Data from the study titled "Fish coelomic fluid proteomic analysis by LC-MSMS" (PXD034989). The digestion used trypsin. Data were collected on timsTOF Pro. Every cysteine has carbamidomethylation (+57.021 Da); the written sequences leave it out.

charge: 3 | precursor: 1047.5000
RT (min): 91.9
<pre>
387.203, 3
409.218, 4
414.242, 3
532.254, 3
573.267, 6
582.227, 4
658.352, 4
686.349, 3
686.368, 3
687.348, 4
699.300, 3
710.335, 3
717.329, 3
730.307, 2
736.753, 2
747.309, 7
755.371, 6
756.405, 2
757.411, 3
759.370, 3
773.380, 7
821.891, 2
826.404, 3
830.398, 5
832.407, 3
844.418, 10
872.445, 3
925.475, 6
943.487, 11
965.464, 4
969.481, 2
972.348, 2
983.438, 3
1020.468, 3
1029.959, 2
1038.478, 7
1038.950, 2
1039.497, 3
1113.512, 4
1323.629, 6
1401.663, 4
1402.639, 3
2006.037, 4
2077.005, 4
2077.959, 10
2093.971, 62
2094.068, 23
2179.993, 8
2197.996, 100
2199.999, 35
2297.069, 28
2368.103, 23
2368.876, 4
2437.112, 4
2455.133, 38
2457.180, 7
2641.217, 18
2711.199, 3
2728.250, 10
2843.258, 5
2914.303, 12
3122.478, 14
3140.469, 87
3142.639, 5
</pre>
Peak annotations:
821.89  y15++
2198.00  y20
2297.07  y21
2368.10  y22
2455.13  y23
2641.22  y24
2728.25  y25
2843.26  y26
2914.30  y27
686.35  b6
773.38  b7
844.42  b8
943.49  b9
2179.99  y20-H2O
2437.11  y23-H2O
2711.20  y25-NH3
755.37  b7-H2O
826.40  b8-H2O
925.48  b9-H2O
658.35  a6
3140.47  p
Best hit: IIADSWSAVPDDLDAAVSLNSDGHSYFFK
Probability: 45%
Also possible: LIADSWSAVPDDLDAAVSLNSDGHSYFFK - 45%
These differ only by I and L, which have the same mass.